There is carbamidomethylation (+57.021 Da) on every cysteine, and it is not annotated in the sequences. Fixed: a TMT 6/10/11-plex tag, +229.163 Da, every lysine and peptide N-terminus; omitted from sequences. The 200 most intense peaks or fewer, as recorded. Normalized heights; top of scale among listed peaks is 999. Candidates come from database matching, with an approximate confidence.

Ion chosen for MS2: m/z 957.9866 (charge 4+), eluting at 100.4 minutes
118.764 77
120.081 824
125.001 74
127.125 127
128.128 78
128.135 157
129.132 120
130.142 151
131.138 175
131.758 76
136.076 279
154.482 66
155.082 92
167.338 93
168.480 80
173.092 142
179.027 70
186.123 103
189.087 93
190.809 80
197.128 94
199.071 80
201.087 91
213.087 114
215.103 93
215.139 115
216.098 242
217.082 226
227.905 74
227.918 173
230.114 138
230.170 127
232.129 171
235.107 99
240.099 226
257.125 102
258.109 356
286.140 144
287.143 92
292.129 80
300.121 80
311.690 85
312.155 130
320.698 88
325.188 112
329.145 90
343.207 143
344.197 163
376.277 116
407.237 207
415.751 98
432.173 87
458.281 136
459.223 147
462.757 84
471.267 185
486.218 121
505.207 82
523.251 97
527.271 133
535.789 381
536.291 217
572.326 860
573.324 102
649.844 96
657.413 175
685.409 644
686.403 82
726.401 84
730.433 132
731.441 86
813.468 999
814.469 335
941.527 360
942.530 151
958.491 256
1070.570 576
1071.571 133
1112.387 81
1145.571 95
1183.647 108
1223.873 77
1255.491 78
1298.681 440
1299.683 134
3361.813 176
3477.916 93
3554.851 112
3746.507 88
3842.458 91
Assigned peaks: {"232.129": "y2", "458.281": "b2", "572.326": "b3", "685.409": "b4", "813.468": "b5", "941.527": "b6", "1070.570": "b7", "1183.647": "b8", "1298.681": "b9", "215.103": "y2-NH3", "657.413": "a4", "155.082": "int. TA-H2O", "173.092": "int. TA", "189.087": "int. SE-CO", "197.128": "int. LT-H2O", "199.071": "int. SE-H2O", "201.087": "int. AE", "215.139": "int. LT", "216.098": "int. SQ", "217.082": "int. SE", "230.114": "int. QT", "240.099": "int. QE-H2O", "257.125": "int. QQ", "258.109": "int. QE", "292.129": "int. YQ", "329.145": "int. QAE", "432.173": "int. SETN", "486.218": "int. QEID", "505.207": "int. QM[Oxidation]QT", "120.081": "imm(F)", "136.076": "imm(Y)", "230.170": "whole tag", "127.125": "reporter ion", "128.128": "reporter ion", "128.135": "reporter ion", "129.132": "reporter ion", "130.142": "reporter ion", "131.138": "reporter ion", "573.324": "b3 iso1", "814.469": "b5 iso1", "942.530": "b6 iso1", "1071.571": "b7 iso1", "1299.683": "b9 iso1"}
Proposed peptide: LDNLQQEIDFLTALYQAELSQM[Oxidation]QTQISETNV
How sure: 90%
Alternatives: n/a
Calculated monoisotopic mass: 3827.8978 Da; Precursor error: +5.1 ppm; Bond coverage: 9 of 30; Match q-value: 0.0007; Observed mass: 3827.917 Da; Order not fixed by the main ion series: L1-D2, F10-T29, N30-V31

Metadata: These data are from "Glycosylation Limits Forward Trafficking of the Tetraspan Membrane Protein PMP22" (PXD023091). The sample analysed here came from Homo sapiens. The sample: strain: HEK293; material: cell lysate; treatment: anti-myc co-immunoprecipitation (PMP22 bait); extract: anti-myc immunoprecipitate; method: TMT 6-plex, MudPIT LC-MS/MS. Protease: trypsin. The spectra were recorded with HCD fragmentation.